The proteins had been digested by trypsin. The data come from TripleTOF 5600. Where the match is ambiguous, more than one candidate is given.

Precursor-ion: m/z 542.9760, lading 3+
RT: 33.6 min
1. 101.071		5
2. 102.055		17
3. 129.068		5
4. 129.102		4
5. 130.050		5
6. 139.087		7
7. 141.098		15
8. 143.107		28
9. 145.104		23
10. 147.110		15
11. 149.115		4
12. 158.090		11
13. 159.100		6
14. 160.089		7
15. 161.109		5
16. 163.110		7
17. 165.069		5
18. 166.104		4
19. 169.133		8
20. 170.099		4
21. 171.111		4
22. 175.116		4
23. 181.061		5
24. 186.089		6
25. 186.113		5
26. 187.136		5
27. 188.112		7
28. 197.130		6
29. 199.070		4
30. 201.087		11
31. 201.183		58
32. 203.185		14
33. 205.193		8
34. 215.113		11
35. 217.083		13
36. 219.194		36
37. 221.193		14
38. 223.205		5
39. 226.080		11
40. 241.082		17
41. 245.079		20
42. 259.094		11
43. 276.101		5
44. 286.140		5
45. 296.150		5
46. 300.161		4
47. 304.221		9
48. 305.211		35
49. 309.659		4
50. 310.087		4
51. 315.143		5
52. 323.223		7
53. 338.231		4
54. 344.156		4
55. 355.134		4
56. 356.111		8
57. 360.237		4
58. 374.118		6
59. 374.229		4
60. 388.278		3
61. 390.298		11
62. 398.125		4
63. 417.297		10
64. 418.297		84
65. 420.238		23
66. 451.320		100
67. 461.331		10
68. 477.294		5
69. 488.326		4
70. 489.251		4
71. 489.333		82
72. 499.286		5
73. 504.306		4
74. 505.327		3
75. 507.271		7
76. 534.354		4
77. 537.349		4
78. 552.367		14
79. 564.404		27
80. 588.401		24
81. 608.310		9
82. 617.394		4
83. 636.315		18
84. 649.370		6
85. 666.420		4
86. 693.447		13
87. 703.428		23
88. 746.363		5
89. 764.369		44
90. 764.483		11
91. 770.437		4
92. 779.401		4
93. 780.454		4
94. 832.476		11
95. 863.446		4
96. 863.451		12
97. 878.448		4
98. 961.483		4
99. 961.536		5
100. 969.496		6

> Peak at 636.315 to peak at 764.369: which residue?
Observed 128.054, residue mass 128.059, matched to glutamine (Q).

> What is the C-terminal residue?
K, that is, lysine.

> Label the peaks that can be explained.
451.320,y1 +K(+304.21)
564.404,y2 +L
693.447,y3 +E
764.483,y4 +A
420.238,b1 +(+304.21)-D
507.271,b2 +S
636.315,b3 +E
764.369,b4 +Q
863.446,b5 +V
374.229,y4-NH3++
746.363,b4-H2O
101.071,imm. Q
102.055,imm. E
305.211,tag ion

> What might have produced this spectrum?
(+304.21)-DSEQVAELK(+304.21)
Estimated confidence: very high

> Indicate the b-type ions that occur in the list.
b1, b2, b3, b4 and b5.

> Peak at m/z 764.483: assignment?
m/z 764.483 = y4; the last 4 residues (AELK), charge 1+.

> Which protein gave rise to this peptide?
General vesicular transport factor p115 (USO1, O60763), residues 783 to 791.